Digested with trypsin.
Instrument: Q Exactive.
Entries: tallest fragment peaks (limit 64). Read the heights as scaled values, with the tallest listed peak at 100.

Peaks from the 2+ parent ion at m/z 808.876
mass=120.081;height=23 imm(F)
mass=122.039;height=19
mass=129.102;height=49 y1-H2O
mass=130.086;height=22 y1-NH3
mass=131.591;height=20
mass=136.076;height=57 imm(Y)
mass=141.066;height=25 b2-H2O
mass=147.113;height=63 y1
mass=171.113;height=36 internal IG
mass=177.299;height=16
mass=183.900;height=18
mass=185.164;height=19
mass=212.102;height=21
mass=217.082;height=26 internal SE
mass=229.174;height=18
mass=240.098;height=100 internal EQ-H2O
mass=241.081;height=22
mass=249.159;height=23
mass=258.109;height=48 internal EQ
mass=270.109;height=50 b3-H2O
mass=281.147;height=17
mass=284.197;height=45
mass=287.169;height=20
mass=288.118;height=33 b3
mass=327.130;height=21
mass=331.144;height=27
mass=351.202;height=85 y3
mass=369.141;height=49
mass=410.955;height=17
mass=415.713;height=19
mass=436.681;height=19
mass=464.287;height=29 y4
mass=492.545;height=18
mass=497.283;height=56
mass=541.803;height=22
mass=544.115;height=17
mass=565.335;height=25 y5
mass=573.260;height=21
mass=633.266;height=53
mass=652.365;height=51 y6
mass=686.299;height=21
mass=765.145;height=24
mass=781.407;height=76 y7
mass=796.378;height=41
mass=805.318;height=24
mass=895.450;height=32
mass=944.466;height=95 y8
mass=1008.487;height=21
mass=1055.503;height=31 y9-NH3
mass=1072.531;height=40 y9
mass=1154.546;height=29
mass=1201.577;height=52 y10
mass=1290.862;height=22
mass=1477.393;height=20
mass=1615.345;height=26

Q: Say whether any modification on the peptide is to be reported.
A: No reportable modification.

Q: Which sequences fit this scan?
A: ASEQEQYESTIGFK
Probability: 99%
Close rivals: none

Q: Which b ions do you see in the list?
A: b3.